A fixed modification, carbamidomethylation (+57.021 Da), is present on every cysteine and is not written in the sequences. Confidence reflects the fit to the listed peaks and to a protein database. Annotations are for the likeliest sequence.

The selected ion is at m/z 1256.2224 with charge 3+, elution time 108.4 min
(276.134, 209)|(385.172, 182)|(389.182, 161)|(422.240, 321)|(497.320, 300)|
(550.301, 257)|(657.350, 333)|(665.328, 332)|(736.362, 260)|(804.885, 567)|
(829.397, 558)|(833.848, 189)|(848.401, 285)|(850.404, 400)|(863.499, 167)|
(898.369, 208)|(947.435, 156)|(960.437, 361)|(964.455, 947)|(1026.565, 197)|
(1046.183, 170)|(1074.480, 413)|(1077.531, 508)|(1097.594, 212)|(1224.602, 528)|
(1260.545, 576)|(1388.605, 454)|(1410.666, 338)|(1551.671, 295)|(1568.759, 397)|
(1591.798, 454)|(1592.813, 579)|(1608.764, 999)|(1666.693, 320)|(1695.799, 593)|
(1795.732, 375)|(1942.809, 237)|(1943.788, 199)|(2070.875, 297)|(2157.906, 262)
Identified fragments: none
Proposed peptides: no reliable match
Precursor neutral mass: 3765.645 Da

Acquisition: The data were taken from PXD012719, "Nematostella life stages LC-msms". Sample: Nematostella vectensis. Proteins were cut into peptides with trypsin. Instrument = Q Exactive; fragmentation = HCD.